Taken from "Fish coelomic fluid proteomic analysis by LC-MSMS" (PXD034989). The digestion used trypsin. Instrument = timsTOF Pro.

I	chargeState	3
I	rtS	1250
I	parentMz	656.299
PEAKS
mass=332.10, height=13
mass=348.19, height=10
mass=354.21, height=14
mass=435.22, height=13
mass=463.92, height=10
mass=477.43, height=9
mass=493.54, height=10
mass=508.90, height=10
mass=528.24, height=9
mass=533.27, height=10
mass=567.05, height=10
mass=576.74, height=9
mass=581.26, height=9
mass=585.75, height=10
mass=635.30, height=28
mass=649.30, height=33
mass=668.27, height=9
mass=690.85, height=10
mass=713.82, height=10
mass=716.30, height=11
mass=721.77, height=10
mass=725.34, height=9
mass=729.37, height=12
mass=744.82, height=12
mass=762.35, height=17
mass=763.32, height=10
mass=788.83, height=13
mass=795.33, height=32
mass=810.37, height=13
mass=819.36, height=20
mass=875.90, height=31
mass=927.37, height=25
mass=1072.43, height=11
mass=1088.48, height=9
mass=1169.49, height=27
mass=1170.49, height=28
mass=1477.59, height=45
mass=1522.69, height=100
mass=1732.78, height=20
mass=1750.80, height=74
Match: SELDPQKPYNC(+57.02)EASNSK, high, 99%
Formula: C81H127N23O32S | Calculated mass: 1965.8738 Da | Intensity explained: 61% | Bond coverage: 10 of 16 | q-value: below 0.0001
Peak annotations: 348.19 -> y3, 354.21 -> int PQK, 435.22 -> y4, 576.74 -> y10-NH3^2, 635.30 -> y6, 649.30 -> y11^2, 795.33 -> y7, 810.37 -> b14^2, 819.36 -> y14^2, 875.90 -> y15^2, 1072.43 -> y9, 1169.49 -> y10, 1170.49 -> y10 M+1, 1522.69 -> y13, 1732.78 -> y15-H2O, 1750.80 -> y15